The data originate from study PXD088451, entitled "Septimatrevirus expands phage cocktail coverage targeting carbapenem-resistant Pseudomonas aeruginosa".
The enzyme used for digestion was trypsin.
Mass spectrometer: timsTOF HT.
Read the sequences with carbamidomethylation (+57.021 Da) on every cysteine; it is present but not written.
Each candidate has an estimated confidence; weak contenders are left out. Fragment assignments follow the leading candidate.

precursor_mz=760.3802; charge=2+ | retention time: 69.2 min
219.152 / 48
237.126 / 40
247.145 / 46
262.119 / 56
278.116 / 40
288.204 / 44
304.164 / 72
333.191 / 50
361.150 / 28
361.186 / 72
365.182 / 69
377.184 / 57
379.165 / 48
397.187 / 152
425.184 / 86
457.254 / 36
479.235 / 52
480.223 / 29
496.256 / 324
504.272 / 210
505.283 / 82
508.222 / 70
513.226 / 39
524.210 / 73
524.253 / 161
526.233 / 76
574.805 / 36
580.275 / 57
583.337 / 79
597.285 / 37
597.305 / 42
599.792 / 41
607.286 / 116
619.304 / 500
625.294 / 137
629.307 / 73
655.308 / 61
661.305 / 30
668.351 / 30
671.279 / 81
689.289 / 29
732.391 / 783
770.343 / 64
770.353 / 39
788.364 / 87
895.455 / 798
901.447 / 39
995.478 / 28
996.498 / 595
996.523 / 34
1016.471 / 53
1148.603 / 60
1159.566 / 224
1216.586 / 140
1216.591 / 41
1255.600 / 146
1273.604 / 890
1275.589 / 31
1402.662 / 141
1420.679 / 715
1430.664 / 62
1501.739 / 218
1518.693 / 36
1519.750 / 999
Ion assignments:
mz,ion
288.204,y2
504.272,y4
619.304,y5
732.391,y6
895.455,y7
996.498,y8
1159.566,y9
1216.586,y10
1273.604,y11
1420.679,y12
247.145,b2
304.164,b3
361.186,b4
524.253,b5
625.294,b6
788.364,b7
901.447,b8
1016.471,b9
599.792,y10-H2O++
1255.600,y11-H2O
1402.662,y12-H2O
607.286,b6-H2O
770.353,b7-H2O
219.152,a2
333.191,a4
496.256,a5
597.305,a6
1519.750,prec
262.119,int FGG
278.116,int GGY
425.184,int FGGY
Suggested sequence: VFGGYTYLDSEIR
Confidence: 99%
Mods: none
Elemental formula: C70H102N16O22
Theoretical neutral mass: 1518.7355 Da